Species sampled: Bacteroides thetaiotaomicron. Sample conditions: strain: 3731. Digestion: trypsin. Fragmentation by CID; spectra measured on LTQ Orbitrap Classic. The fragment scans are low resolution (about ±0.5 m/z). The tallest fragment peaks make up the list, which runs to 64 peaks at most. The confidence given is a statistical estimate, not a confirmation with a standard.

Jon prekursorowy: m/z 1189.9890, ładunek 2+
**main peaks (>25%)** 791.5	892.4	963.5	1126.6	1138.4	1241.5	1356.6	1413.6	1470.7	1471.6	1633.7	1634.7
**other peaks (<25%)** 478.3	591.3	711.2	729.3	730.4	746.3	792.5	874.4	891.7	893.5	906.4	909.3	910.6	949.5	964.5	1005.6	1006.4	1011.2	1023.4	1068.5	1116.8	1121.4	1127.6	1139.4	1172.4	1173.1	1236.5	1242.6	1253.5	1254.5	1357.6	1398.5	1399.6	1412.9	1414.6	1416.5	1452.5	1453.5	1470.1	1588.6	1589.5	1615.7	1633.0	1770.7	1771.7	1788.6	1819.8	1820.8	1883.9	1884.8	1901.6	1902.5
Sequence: GWDSNWYGGN[Deamidated]DYGDSLLEDSK
Match probability: 99%
Formula: C104H139N25O40
Theoretical neutral mass: 2377.9611 Da
Protein's organism: Bacteroides thetaiotaomicron
Neutral mass: 2377.963 Da
Stretches of unproven order: G1-W2, S4-N5, S15-L16, E18-K21
Fragment assignments:
478.3  y4
591.3  y5
729.3  b6-NH3
730.4  b6-NH3 M+1
746.3  b6
791.5  y7
792.5  y7 M+1
892.4  b7-NH3
893.5  b7-NH3 M+1
906.4  y8
909.3  b7
910.6  y16++
949.5  b8-NH3
963.5  y9
964.5  y9 M+1
1006.4  b9-NH3
1011.2  y18++
1023.4  b9
1068.5  y19++
1121.4  b10-NH3
1126.6  y10
1127.6  y10 M+1
1138.4  b10
1139.4  b10 M+1
1236.5  b11-NH3
1241.5  y11
1242.6  y11 M+1
1253.5  b11
1254.5  b11 M+1
1356.6  y12
1357.6  y12 M+1
1398.5  b12-H2O
1399.6  b12-NH3
1413.6  y13
1414.6  y13 M+1
1416.5  b12
1470.7  y14
1471.6  y14 M+1
1588.6  b14
1589.5  b14 M+1
1615.7  y15-H2O
1633.7  y15
1634.7  y15 M+1
1770.7  b16-H2O
1788.6  b16
1819.8  y16
1820.8  y16 M+1
1883.9  b17-H2O